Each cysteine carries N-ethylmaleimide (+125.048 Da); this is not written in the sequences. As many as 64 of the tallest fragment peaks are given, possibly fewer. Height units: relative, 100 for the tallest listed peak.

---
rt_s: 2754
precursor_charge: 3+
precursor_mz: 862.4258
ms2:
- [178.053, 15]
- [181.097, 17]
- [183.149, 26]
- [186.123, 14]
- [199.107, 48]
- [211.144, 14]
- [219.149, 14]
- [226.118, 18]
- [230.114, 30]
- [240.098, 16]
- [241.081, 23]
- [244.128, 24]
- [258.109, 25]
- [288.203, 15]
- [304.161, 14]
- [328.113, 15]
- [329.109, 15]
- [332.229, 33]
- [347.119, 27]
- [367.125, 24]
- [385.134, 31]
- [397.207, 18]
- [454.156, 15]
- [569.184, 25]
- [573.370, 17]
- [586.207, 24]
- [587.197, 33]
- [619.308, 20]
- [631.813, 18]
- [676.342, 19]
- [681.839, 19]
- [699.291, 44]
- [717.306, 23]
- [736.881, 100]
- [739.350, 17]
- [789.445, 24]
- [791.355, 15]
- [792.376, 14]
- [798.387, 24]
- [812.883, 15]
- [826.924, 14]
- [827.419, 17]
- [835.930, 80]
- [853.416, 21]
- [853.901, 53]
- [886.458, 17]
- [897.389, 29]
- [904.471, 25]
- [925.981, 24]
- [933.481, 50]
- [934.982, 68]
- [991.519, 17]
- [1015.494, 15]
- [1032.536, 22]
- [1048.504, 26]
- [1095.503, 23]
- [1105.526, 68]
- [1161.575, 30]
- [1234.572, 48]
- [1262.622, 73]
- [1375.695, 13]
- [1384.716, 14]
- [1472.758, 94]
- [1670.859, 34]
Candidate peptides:
  QESGSDLPTPTPITEQDTDQIGKK	99%
Elemental formula: C108H177N29O44; Calculated mass: 2584.2504 Da; Error: +2.0 ppm; Intensity explained: 67%; Backbone bonds with an ion: 14 of 23; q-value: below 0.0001; Order not fixed by the main ion series: Q1-E2, S3-D6, P10-T11, T18-D19, Q20-I21, G22-K24
Interpreted peaks: 332.23 = y3, 573.37 = y5, 789.45 = y7, 904.47 = y8, 1032.54 = y9, 1161.58 = y10, 1262.62 = y11, 631.81 = y11^2, 1375.70 = y12, 1472.76 = y13, 736.88 = y13^2, 1670.86 = y15, 835.93 = y15^2, 886.46 = y16^2, 934.98 = y17^2, 991.52 = y18^2, 258.11 = b2, 717.31 = b7, 1015.49 = y9-NH3, 826.92 = y15-H2O^2, 827.42 = y15-NH3^2, 925.98 = y17-H2O^2, 240.10 = b2-H2O, 241.08 = b2-NH3, 328.11 = b3-NH3, 385.13 = b4-NH3, 586.21 = b6-H2O, 587.20 = b6-NH3, 699.29 = b7-H2O, 897.39 = b9-H2O, 1095.50 = b11-H2O, 230.11 = a2, 181.10 = int(PT-H2O), 183.15 = int(LP-CO), 186.12 = int(GK), 199.11 = int(PT), 211.14 = int(LP), 347.12 = int(SGSD), 397.21 = int(PTPT)

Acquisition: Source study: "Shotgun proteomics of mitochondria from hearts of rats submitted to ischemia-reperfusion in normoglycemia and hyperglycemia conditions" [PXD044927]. The sample was sourced from Rattus norvegicus. Mitochondria isolated from perfused hearts; proteins briefly run into SDS-PAGE, single band excised, trypsin digested; label-free LC-MS/MS on Q Exactive HF. Sample conditions: material: cardiac mitochondria; treatment: ex vivo ischemia-reperfusion; medium: hyperglycemic Krebs-Henseleit buffer. Digestion of the proteins employed trypsin. The peptides were measured on Q Exactive HF.